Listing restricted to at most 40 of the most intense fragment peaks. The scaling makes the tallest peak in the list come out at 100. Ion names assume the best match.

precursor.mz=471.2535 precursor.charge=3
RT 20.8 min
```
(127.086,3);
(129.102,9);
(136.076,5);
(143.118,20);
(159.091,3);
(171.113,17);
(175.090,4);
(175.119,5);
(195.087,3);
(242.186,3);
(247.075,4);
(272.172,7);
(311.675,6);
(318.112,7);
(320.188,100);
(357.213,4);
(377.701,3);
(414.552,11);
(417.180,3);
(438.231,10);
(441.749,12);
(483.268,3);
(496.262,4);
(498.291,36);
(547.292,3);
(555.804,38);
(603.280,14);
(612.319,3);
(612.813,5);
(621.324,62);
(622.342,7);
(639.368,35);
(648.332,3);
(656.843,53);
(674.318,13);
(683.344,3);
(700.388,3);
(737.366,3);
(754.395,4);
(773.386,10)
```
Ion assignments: 175.119 -> y1 +R; 272.172 -> y2 +P; 639.368 -> y5 +PNR; 320.188 -> y5^2+; 754.395 -> y6 +D; 377.701 -> y6^2+; 441.749 -> y7^2+ +K; 498.291 -> y8^2+ +L; 555.804 -> y9^2+ +D; 621.324 -> y10^2+ +M; 414.552 -> y10^3+; 656.843 -> y11^2+ +A; 438.231 -> y11^3+; 171.113 -> b2 +VA; 417.180 -> b4 +MD; 773.386 -> b7 +LKD; 622.342 -> y5-NH3; 311.675 -> y5-NH3^2+; 737.366 -> y6-NH3; 547.292 -> y9-NH3^2+; 612.319 -> y10-H2O^2+; 612.813 -> y10-NH3^2+; 648.332 -> y11-NH3^2+; 143.118 -> a2; 242.186 -> internal-LK; 247.075 -> internal-MD; 318.112 -> internal-AMD; 357.213 -> internal-DLK
Leading candidate: VAMDLKDPNRPR [99%]
Explained intensity: 88%; Protein match: RILP-like protein 1 (RILPL1, Q5EBL4); Protein positions: 282-293; Order taken from the database: P8-R10

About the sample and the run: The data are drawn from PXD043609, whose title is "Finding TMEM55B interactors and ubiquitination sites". Derived from Homo sapiens. Experimental condition: strain: U2OS; material: cells; genotype: overexpression of TMEM55B-GFP; extract: GFP immunoprecipitation, gel bands. Protein digestion was performed with trypsin. The instrument was Orbitrap Fusion Lumos, and the fragmentation method was HCD.